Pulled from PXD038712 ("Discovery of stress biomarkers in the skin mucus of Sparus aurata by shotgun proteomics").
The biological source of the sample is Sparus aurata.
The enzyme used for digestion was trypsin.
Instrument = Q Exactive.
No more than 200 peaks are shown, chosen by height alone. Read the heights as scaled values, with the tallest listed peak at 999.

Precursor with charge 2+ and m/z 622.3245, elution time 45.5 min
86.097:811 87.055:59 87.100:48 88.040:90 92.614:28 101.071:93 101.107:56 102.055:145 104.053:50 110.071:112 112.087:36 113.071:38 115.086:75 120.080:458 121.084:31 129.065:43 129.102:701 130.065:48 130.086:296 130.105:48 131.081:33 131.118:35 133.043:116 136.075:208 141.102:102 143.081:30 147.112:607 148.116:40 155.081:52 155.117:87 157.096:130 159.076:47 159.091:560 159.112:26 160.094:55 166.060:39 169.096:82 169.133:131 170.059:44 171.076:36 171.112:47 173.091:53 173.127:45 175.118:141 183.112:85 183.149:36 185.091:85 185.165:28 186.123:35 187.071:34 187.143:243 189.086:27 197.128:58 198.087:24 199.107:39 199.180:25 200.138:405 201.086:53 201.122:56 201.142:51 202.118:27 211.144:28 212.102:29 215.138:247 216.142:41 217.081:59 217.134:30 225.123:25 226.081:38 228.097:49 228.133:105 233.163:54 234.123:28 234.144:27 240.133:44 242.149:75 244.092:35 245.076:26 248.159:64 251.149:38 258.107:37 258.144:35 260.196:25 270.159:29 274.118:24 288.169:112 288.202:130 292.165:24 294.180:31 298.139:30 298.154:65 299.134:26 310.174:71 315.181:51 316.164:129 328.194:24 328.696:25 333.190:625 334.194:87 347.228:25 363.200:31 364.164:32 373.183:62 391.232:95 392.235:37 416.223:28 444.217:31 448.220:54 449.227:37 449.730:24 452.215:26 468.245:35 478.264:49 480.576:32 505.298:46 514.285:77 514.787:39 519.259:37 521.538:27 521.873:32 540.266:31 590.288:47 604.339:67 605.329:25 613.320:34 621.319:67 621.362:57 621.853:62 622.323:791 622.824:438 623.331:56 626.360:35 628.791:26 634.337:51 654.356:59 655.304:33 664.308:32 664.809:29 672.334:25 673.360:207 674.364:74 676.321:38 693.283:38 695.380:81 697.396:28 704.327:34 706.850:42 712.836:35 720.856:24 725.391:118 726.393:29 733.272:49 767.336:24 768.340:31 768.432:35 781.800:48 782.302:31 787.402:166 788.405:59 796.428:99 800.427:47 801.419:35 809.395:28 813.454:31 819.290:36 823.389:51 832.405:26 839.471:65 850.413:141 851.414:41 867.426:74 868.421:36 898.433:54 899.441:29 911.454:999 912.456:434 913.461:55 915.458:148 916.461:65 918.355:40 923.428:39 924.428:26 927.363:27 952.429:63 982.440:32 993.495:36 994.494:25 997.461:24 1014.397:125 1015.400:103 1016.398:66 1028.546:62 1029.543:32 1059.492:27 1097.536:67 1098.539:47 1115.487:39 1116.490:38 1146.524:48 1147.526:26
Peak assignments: imm L/I at 86.097 | imm L/I 13C at 87.100 | imm D at 88.040 | imm K at 101.107 | imm R-NH3 at 112.087 | y1-H2O at 129.102 | y1-NH3 at 130.086 | y1-H2O 13C at 130.105 | y1 at 147.112 | y1 13C at 148.116 | imm W at 159.091 | imm W 13C at 160.094 | a2 at 189.086 | b2 at 217.081 | internal-AAD at 258.107 | y2-H2O at 315.181 | y2-NH3 at 316.164 | y2 at 333.190 | y2 13C at 334.194 | b7^2+ at 363.200 | b3 at 373.183 | a4 at 416.223 | b4 at 444.217 | y3 at 448.220 | internal-PLAAD at 468.245 | y9^2+ at 514.285 | y9^2+ 13C at 514.787 | y4 at 519.259 | b10-H2O^2+ at 540.266 | y5 at 590.288 | precursor-H2O^2+ at 613.320 | precursor^2+ at 622.323 | precursor^2+ 13C at 622.824 | precursor^2+ 13C2 at 623.331 | a6 at 626.360 | b6 at 654.356 | a7 at 697.396 | b7 at 725.391 | b7 13C at 726.393 | a8 at 768.432 | b8 at 796.428 | y7 at 800.427 | b9 at 911.454 | b9 13C at 912.456 | b9 13C2 at 913.461 | b10 at 1097.536 | b10 13C at 1098.539
Top candidate: TDRAPLAADWK
ID confidence: confident, 99%
Lower-ranked matches: none
PTMs: none
Theoretical neutral mass: 1242.6357 Da
Mass error: -1.0 ppm
Explained intensity: 47%
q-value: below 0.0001
Source protein: Phosphatidylinositol transfer protein alpha isoform (PITPNA, A0A671Y4W1)
Protein positions: 164-174
Taxon: Sparus aurata